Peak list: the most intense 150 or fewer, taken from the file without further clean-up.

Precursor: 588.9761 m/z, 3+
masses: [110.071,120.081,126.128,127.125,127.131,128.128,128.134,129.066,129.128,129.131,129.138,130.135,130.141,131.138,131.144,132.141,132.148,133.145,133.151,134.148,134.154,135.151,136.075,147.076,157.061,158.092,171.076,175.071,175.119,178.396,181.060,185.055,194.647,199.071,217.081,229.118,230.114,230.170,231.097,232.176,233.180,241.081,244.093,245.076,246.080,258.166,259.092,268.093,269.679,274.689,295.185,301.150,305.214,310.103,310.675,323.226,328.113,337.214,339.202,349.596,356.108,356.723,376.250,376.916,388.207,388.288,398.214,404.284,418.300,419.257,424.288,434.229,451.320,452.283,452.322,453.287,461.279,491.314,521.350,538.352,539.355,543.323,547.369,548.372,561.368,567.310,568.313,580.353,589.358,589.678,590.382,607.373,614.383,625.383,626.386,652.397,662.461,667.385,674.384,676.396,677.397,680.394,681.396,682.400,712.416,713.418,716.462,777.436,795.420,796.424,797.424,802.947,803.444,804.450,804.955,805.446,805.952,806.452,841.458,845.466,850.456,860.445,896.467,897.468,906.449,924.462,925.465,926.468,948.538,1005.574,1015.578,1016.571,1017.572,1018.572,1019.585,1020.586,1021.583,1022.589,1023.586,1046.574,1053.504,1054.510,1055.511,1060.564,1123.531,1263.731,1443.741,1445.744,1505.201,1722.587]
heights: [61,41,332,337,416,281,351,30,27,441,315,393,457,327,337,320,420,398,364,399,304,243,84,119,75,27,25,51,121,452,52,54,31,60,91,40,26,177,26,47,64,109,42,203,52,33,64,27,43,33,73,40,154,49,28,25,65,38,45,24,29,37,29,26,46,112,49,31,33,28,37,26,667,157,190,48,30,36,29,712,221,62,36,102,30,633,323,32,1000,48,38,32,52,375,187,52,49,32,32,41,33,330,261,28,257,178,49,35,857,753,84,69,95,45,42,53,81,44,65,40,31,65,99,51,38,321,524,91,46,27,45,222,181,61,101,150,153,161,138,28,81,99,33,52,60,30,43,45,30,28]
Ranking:
  [+304.2071]-FDLDEESSSK[+304.2071], 99%
Mods: a TMTpro tag on the N-terminus and a TMTpro tag on K10 | Chemical formula: C64[13C]14H123N13[15N]4O28 | Calculated monoisotopic mass: 1763.9075 Da | Mass error: -0.6 ppm | Share of listed intensity explained: 69% | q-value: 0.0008 | Protein: Pre-mRNA-splicing factor SPP2 (SPP2, Q02521) | Location: 59-68 | Protein's organism: Saccharomyces cerevisiae | Order not shown by the fragments: none
Interpreted peaks:
mz,ion
120.081,imm. F
126.128,tag reporter
127.125,tag reporter
127.131,tag reporter
128.128,tag reporter
128.134,tag reporter
129.128,tag reporter
129.131,tag reporter
129.138,tag reporter
130.135,tag reporter
130.141,tag reporter
131.138,tag reporter
131.144,tag reporter
132.141,tag reporter
132.148,tag reporter
133.145,tag reporter
133.151,tag reporter
134.148,tag reporter
134.154,tag reporter
135.151,tag reporter
147.076,internal SS-28
157.061,internal SS-18
175.071,internal SS
199.071,internal ES-18
217.081,internal ES
229.118,internal DL
231.097,internal EE-28
241.081,internal EE-18
245.076,internal DE
246.080,internal DE isotope
259.092,internal EE
269.679,y2^2+
305.214,cleaved tag
424.288,a1
451.320,y1
452.283,b1
452.322,y1 isotope
453.287,b1 isotope
538.352,y2
539.355,y2 isotope
567.310,b2
568.313,b2 isotope
607.373,y3-18
625.383,y3
626.386,y3 isotope
652.397,a3
680.394,b3
681.396,b3 isotope
682.400,b3 2nd isotope
712.416,y4
713.418,y4 isotope
795.420,b4
796.424,b4 isotope
797.424,b4 2nd isotope
841.458,y5
896.467,a5
897.468,a5 isotope
906.449,b5-18
924.462,b5
1053.504,b6
1054.510,b6 isotope
1055.511,b6 2nd isotope

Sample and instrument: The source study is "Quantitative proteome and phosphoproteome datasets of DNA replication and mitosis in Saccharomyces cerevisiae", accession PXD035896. The sample was sourced from Saccharomyces cerevisiae. Protein cleavage by trypsin. These are HCD spectra.